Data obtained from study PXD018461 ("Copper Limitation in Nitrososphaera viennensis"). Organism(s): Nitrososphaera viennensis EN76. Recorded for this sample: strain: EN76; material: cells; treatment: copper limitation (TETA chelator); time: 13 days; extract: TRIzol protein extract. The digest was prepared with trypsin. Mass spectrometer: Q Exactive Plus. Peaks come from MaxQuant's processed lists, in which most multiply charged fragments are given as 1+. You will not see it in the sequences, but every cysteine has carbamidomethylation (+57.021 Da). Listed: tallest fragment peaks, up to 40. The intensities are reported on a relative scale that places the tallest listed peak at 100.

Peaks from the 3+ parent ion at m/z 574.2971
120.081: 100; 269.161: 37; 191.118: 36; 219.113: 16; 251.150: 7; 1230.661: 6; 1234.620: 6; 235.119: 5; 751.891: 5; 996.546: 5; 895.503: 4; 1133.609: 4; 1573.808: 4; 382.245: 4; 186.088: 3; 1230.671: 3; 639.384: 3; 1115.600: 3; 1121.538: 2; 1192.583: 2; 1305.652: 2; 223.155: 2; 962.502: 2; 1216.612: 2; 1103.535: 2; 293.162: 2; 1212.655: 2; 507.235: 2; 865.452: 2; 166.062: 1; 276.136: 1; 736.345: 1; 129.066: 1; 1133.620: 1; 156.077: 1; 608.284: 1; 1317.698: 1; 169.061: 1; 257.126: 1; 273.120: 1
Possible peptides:
#1 FAGQSPHTGAQGSLIHL [0.99]
Modifications: none; Elemental formula: C76H117N23O23; Mass error: +0.1 ppm; Taxon: Nitrososphaera viennensis; Observed mass: 1719.869 Da
Labelled peaks:
120.081 imm(F)
269.161 y2
191.118 a2
219.113 b2
251.150 y2-H2O
1230.661 y12
235.119 PH internal
751.891 y15++
996.546 y10
895.503 y9
1133.609 y11
1573.808 y16
382.245 y3
186.088 GQ internal
639.384 y6
1115.600 y11-H2O
1212.655 y12-H2O
276.136 b3
129.066 AG internal
1317.698 y13
257.126 AGQ internal
273.120 GQS internal